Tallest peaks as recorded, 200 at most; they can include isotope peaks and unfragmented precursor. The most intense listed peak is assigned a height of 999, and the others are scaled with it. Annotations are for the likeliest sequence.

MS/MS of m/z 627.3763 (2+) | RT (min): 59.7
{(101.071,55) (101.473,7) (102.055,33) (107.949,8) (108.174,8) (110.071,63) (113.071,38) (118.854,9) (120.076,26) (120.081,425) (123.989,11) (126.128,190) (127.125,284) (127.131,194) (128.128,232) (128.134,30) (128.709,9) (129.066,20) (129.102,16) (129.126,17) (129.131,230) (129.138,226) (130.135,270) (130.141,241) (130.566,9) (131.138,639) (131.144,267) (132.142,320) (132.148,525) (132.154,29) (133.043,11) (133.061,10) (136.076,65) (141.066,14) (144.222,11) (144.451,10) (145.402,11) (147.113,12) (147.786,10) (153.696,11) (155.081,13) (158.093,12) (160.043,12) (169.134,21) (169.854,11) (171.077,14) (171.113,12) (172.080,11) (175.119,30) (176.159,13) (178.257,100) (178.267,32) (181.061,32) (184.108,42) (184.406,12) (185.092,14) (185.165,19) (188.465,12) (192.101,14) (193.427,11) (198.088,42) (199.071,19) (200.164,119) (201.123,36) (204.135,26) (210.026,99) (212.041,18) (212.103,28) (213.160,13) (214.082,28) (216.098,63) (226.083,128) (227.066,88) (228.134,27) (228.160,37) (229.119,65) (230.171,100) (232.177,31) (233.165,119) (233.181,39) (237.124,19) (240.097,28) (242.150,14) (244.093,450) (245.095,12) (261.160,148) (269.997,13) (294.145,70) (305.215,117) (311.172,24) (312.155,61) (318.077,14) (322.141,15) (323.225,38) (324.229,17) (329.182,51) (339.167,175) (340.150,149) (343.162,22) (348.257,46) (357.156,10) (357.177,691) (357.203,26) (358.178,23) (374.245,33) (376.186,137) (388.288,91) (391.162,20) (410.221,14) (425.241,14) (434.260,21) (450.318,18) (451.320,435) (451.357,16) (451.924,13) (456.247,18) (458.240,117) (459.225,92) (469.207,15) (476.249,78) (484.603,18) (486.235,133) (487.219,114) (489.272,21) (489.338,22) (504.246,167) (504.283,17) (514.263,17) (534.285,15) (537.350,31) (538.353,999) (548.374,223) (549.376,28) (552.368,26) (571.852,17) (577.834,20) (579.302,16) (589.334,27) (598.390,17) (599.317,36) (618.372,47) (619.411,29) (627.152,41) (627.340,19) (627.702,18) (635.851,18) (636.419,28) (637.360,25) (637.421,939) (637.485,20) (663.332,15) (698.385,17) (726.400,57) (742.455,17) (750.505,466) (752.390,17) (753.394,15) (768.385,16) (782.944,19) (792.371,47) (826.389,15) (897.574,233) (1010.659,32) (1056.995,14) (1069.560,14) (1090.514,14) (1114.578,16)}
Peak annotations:
451.320,y(1)
538.353,y(2)
637.421,y(3)
750.505,y(4)
897.574,y(5)
1010.659,y(6)
244.093,b(2)
357.177,b(3)
504.246,b(4)
619.411,y(3)-H2O
226.083,b(2)-H2O
227.066,b(2)-NH3
339.167,b(3)-H2O
340.150,b(3)-NH3
486.235,b(4)-H2O
487.219,b(4)-NH3
599.317,b(5)-H2O
698.385,b(6)-H2O
101.071,a(1)
216.098,a(2)
329.182,a(3)
476.249,a(4)
618.372,parent-H2O^2+
185.165,int(IV-CO)
201.123,int(DL-CO)
213.160,int(IV)
229.119,int(DL)
233.165,int(LF-CO)
261.160,int(LF)
374.245,int(LFI)
376.186,int(DLF)
489.272,int(DLFI)
120.081,imm F
305.215,intact tag
126.128,tag reporter
127.125,tag reporter
127.131,tag reporter
128.128,tag reporter
128.134,tag reporter
129.126,tag reporter
129.131,tag reporter
129.138,tag reporter
130.135,tag reporter
130.141,tag reporter
131.138,tag reporter
131.144,tag reporter
132.142,tag reporter
132.148,tag reporter
132.154,tag reporter
245.095,b(2) isotope
358.178,b(3) isotope
Interpretation: QDLFIVSK(tmtpro)
Assignment confidence: 99%
Competing matches: nothing close
PTMs: a TMTpro tag on K8; Calculated monoisotopic mass: 1252.7352 Da; Backbone bonds with an ion: 6 of 7; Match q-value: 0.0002; From protein: Aldo-keto reductase family 1 member B1 (Akr1b1, P45376); Location: 71-78; Taxon: Mus musculus; Residues whose order the peaks leave open: Q1-D2

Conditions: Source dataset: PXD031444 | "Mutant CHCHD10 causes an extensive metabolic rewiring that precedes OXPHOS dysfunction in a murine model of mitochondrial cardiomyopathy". The sample was obtained from Mus musculus. Heart tissue was minced, homogenized and lysed in 9 M urea, 50 mM Tris pH 8 with phosphatase and protease inhibitors. LC-MS/MS was run on an Orbitrap Fusion Lumos. Conditions of this sample: material: heart. Proteolytic enzyme: trypsin. The fragmentation method was HCD, and the measurements were made on Orbitrap Fusion Lumos.